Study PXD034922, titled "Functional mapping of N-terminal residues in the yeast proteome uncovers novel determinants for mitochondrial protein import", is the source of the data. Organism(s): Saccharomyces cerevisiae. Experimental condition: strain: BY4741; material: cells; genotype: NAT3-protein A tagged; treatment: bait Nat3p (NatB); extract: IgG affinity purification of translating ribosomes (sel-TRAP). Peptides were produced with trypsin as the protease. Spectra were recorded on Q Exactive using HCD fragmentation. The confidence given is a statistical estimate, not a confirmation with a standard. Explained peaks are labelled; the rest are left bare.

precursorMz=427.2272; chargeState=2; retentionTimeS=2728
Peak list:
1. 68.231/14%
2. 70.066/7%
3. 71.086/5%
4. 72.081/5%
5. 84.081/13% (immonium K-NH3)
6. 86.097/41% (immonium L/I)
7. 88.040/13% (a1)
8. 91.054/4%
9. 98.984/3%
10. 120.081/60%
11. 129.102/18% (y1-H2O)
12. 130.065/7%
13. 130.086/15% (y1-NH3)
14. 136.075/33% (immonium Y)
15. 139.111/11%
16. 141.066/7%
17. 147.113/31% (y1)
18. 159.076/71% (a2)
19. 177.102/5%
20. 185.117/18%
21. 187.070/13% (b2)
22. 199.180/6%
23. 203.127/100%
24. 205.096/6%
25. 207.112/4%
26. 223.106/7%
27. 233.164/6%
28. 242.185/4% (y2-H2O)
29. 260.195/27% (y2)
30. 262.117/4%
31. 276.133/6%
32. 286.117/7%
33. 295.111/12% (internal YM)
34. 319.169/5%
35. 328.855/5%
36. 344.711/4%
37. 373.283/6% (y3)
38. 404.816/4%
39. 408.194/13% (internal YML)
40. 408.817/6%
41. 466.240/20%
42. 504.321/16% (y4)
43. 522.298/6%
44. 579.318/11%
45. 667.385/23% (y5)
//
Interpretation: DAYMLIK, probability 0.99
Modifications: none
Precursor mass error: -2.0 ppm
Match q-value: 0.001
Taxon: Saccharomyces cerevisiae